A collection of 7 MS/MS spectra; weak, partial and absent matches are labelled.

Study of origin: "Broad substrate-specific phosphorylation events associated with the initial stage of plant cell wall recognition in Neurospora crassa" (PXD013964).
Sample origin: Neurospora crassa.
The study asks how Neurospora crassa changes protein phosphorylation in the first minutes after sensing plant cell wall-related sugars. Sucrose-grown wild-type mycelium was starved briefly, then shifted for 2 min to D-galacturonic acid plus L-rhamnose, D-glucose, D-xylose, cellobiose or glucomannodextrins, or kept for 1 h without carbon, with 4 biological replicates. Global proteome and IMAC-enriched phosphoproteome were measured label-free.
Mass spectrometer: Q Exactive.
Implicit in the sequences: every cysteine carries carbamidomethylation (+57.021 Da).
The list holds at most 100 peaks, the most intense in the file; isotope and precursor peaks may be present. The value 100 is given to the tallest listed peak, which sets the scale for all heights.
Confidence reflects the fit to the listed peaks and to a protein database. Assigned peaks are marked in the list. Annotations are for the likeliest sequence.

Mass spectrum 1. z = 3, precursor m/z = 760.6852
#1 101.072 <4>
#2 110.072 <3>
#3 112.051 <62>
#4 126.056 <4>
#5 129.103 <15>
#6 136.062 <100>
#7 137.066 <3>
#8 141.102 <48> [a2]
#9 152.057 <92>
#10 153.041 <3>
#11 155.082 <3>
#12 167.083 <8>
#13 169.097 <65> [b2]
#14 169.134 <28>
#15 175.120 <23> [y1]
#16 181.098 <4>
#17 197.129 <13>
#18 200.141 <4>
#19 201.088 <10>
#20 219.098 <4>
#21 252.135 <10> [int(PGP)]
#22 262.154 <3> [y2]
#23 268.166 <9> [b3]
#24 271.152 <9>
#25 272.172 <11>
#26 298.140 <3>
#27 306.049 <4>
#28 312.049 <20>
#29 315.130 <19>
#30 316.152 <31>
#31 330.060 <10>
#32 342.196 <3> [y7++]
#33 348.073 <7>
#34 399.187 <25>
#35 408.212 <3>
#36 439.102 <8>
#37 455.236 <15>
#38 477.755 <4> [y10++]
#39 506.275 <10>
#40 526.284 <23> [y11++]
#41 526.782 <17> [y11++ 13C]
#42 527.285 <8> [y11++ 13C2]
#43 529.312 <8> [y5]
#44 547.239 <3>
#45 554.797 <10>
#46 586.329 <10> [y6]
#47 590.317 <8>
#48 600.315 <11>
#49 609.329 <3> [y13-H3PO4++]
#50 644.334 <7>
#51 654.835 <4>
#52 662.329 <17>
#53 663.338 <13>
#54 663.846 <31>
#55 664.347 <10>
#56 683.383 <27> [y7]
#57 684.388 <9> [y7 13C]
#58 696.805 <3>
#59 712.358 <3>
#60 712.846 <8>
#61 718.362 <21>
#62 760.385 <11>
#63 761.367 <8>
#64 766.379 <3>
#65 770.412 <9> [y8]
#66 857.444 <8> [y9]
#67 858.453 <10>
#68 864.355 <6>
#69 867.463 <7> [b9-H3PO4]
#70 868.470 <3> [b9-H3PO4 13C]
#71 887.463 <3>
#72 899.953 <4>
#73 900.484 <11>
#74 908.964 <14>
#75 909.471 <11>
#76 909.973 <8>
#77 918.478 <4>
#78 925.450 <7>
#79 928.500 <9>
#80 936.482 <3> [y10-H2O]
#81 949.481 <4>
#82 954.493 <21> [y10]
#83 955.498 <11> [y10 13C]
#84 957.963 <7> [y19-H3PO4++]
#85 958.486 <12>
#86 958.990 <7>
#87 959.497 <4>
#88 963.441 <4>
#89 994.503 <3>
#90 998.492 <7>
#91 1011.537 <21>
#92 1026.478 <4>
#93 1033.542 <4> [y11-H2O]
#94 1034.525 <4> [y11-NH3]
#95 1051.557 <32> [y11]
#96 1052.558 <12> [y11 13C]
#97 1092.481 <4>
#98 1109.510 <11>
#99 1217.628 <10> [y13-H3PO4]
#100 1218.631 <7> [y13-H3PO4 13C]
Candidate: APVTATRTS[Phospho]PS[Phospho]PPSSPGPAVSR, 70%; alternatively APVTAT[Phospho]RTSPS[Phospho]PPSSPGPAVSR, 10%; alternatively APVTATRT[Phospho]SPS[Phospho]PPSSPGPAVSR, 5%; alternatively APVT[Phospho]ATRTSPS[Phospho]PPSSPGPAVSR, 5%
Too few site-determining ions to place the modification firmly.

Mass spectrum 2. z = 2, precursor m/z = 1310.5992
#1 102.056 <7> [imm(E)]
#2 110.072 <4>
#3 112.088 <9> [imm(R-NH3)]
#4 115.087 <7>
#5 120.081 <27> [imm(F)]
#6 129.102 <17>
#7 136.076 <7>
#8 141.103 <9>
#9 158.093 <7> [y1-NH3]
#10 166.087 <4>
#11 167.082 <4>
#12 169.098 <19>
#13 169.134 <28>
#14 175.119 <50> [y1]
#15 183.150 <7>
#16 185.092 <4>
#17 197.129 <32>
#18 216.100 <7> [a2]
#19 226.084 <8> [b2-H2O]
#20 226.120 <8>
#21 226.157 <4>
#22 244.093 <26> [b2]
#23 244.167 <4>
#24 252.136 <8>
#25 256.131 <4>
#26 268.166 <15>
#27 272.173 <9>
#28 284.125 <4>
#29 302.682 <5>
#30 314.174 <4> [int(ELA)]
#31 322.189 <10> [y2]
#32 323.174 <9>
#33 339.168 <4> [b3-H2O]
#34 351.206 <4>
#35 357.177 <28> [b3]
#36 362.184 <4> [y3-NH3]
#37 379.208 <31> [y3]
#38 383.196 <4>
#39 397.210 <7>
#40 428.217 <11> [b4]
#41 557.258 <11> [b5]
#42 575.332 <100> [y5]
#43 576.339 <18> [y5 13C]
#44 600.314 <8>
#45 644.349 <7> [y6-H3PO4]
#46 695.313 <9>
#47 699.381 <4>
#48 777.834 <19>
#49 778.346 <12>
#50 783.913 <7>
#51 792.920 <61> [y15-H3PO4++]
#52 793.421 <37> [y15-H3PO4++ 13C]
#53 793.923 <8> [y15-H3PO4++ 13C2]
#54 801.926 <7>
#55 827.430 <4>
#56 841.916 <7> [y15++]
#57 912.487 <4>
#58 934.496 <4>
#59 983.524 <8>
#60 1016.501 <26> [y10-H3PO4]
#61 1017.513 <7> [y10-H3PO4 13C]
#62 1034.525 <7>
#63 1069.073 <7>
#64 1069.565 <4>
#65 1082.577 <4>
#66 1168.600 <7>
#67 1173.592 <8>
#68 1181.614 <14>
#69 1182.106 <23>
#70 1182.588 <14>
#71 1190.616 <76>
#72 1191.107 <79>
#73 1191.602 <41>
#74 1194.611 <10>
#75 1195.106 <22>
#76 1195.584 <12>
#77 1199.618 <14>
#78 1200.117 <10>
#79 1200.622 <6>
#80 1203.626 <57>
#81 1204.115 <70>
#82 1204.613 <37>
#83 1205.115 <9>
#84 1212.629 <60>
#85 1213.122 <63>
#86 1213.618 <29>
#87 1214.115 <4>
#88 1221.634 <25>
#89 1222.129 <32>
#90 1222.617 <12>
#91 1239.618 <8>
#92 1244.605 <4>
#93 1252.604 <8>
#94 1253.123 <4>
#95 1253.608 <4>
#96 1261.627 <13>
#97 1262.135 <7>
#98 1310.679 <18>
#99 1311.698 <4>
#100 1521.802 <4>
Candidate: NELAELTS[Phospho]PTLTRPGSMS[Phospho]PVGFR, 90%
Molecular formula: C106H176N30O41P2S | Share of listed intensity explained: 31% | Residues whose order the peaks leave open: N1-E2, L6-S8, P9-S18, P19-V20

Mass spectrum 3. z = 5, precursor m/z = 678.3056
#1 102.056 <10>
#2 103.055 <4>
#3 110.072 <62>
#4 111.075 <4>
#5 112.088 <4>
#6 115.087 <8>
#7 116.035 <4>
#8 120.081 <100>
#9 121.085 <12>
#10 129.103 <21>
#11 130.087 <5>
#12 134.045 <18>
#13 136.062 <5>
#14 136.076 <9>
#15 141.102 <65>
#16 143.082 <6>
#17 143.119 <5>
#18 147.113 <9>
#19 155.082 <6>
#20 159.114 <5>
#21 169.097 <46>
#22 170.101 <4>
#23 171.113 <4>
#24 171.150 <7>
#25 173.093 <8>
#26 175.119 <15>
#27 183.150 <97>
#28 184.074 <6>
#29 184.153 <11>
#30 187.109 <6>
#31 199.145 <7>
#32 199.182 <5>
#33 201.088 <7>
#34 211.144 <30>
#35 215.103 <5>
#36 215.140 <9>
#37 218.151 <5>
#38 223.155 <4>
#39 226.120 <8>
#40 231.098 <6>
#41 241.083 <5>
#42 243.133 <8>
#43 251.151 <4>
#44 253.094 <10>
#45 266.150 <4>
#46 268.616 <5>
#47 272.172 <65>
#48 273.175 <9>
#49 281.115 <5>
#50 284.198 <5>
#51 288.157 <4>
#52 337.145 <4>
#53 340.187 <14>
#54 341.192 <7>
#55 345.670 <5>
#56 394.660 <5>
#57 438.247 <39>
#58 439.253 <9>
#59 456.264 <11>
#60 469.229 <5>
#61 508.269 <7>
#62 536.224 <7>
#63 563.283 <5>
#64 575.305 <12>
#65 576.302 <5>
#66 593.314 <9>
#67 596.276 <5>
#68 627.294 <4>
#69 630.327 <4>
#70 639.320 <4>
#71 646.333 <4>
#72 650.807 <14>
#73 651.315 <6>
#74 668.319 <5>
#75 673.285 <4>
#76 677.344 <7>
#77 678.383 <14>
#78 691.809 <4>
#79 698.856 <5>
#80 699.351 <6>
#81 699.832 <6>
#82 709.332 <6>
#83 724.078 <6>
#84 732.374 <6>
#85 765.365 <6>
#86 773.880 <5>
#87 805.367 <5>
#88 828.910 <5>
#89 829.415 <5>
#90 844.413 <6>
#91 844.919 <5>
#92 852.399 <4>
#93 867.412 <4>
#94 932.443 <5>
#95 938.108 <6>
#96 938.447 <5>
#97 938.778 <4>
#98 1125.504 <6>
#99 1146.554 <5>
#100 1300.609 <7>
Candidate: none found

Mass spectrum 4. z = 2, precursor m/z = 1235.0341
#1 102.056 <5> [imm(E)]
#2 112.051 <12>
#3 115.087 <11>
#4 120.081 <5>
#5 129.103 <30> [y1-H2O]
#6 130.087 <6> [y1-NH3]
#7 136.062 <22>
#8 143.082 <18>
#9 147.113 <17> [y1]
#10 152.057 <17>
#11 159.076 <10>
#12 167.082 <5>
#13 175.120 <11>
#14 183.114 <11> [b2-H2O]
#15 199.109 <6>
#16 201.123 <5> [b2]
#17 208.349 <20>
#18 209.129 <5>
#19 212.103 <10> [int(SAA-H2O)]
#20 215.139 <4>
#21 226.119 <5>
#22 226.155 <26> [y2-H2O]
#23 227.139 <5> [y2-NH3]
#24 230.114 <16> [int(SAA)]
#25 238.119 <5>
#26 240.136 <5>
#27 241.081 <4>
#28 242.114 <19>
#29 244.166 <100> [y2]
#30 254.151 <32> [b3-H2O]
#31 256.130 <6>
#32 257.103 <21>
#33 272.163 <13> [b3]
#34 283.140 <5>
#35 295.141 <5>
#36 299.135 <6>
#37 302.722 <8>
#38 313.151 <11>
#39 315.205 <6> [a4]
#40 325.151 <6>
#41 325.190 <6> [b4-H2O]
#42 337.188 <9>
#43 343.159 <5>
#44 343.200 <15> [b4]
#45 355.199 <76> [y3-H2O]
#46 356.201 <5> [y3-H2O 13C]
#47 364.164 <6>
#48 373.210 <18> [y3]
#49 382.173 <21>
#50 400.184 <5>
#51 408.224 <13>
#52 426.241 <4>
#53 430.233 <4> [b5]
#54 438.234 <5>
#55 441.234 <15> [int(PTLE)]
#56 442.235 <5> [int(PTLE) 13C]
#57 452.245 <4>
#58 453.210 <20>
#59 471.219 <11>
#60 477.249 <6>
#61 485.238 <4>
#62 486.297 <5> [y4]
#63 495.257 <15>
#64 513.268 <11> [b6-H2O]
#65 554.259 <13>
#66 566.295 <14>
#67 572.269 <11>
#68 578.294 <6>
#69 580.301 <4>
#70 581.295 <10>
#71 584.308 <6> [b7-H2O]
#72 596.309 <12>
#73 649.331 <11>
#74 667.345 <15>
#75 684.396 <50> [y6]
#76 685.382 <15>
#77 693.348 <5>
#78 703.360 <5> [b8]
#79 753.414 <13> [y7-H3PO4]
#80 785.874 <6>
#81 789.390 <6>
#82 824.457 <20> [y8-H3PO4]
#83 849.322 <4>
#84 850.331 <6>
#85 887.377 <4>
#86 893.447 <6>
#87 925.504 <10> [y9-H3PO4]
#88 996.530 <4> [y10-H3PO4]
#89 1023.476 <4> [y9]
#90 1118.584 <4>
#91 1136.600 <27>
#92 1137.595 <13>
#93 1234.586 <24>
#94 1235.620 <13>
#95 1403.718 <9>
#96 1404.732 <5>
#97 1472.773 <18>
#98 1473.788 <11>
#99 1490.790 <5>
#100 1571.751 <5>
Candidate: LSAASTATPS[Phospho]AVAS[Phospho]ATAS[Phospho]PTLEPK, 50%; alternatively LSAASTAT[Phospho]PSAVAS[Phospho]ATAS[Phospho]PTLEPK, 35%; alternatively LSAASTAT[Phospho]PS[Phospho]AVASATAS[Phospho]PTLEPK, 10%
Too few site-determining ions to place the modification firmly.

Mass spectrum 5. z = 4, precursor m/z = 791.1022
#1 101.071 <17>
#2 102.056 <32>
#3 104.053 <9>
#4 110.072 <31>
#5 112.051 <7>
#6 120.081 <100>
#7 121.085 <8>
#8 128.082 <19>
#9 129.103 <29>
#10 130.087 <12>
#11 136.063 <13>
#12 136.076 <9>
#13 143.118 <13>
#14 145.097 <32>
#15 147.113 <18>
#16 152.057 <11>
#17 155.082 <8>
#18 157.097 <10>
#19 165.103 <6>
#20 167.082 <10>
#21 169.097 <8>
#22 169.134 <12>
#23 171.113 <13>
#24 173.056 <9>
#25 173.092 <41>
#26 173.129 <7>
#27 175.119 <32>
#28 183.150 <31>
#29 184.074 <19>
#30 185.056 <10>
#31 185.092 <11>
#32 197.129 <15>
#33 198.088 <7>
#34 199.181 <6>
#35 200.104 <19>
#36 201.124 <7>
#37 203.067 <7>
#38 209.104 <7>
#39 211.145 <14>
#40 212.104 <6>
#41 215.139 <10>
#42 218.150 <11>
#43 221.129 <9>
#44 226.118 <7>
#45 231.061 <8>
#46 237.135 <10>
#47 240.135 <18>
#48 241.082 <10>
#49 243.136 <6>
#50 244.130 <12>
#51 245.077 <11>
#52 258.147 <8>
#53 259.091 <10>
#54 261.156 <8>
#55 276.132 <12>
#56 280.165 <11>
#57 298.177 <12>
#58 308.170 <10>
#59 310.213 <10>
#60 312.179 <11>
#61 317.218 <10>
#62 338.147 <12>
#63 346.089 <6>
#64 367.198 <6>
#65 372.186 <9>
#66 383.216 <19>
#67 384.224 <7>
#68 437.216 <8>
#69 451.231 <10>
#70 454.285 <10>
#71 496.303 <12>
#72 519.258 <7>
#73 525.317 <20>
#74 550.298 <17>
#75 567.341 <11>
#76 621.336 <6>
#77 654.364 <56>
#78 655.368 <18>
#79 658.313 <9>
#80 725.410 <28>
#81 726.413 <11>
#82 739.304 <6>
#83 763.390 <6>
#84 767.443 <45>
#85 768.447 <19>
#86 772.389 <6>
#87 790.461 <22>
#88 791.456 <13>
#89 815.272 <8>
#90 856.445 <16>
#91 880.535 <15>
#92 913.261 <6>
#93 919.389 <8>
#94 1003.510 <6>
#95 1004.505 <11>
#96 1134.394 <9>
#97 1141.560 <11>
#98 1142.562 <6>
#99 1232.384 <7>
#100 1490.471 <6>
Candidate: none found

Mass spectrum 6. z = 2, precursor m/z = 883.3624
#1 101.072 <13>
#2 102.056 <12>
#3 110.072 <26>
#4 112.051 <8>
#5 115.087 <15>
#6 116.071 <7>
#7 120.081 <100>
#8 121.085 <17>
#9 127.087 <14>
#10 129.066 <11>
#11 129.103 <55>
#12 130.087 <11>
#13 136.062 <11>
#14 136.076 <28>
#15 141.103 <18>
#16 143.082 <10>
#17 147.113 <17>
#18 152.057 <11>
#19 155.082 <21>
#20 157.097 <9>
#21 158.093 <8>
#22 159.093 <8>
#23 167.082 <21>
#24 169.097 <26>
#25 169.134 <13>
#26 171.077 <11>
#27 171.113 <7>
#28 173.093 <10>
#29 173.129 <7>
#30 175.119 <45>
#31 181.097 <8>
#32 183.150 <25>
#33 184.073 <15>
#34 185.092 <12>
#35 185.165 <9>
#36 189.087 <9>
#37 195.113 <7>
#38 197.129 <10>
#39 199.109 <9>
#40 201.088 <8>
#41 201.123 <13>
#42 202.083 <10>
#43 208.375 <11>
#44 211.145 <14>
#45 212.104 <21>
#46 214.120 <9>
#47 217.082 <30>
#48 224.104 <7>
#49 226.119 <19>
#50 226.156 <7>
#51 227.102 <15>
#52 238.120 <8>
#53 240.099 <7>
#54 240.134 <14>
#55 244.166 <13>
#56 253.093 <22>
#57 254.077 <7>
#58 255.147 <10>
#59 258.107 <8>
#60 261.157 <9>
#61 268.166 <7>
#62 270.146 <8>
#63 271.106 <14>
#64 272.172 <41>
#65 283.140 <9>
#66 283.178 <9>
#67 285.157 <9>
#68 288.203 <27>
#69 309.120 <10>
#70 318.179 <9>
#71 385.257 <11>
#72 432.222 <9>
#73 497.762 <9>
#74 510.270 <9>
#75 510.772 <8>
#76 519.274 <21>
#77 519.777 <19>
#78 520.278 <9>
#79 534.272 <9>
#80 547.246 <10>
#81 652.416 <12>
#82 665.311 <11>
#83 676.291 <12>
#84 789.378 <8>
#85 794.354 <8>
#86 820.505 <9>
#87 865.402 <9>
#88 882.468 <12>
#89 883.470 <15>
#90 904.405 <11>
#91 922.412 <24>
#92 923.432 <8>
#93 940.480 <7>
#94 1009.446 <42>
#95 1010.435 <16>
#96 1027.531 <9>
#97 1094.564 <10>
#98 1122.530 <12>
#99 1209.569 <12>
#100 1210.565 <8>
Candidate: unassigned

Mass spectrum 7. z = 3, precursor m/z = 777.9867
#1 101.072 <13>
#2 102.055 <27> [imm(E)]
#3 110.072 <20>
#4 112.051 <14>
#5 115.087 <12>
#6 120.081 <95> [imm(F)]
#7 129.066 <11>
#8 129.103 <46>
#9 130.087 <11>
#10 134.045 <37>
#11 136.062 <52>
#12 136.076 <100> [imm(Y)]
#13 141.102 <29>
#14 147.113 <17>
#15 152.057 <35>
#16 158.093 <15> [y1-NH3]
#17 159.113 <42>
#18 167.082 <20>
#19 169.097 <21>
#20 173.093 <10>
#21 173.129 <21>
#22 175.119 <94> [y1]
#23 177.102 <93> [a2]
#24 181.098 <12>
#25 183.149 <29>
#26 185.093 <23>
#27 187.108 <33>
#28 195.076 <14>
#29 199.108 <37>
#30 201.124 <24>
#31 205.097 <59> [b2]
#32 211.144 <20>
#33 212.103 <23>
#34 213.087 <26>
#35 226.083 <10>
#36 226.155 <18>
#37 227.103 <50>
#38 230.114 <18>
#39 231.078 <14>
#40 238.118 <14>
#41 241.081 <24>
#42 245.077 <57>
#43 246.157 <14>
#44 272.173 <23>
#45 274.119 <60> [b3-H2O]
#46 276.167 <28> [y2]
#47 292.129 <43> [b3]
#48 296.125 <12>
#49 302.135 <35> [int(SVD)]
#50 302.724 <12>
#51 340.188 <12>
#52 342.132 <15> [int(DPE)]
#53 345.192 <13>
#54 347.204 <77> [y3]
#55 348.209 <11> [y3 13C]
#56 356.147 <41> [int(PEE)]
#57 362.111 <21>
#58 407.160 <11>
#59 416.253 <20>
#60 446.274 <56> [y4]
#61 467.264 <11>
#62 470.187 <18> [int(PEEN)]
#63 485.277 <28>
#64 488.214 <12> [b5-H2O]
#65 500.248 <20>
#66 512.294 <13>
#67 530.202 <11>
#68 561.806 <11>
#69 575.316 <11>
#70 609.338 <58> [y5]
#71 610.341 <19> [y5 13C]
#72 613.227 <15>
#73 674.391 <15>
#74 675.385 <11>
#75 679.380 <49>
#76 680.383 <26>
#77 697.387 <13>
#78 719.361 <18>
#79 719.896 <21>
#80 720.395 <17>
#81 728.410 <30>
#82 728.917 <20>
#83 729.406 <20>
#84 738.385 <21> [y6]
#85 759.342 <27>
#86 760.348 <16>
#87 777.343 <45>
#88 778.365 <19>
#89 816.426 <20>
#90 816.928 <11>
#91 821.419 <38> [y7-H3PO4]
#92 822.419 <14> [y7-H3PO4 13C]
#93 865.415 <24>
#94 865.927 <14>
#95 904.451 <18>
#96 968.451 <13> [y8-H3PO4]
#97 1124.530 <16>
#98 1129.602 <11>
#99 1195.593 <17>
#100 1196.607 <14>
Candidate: GFSVDPEENAGYM[Oxidation]T[Phospho]EYVATR, 98%
Molecular formula: C97H143N24O39PS | Share of listed intensity explained: 39% | Residues whose order the peaks leave open: G1-F2, V4-T14